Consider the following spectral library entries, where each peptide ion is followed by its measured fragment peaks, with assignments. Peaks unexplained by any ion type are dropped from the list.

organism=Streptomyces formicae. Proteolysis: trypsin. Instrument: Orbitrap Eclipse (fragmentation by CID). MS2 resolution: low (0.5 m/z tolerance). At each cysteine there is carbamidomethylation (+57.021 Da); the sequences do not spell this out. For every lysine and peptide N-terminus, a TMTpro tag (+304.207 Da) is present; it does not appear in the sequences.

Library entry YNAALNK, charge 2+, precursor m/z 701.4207
440.3	8% "a(1)"
451.3	25% "y(1)"
468.3	31% "b(1)"
565.4	39% "y(2)"
582.3	22% "b(2)"
635.4	32% "b(3)-H2O"
653.4	28% "b(3)"
678.5	33% "y(3)"
692.8	100% "prec-H2O^2+"
724.4	28% "b(4)"
749.6	22% "y(4)"
750.4	4% "y(4) iso1"
820.5	18% "y(5)"
837.5	31% "b(5)"
838.7	3% "b(5) iso1"
934.6	42% "y(6)"
935.6	5% "y(6) iso1"
951.5	20% "b(6)"
952.7	3% "b(6) iso1"
Assignment confidence: 99%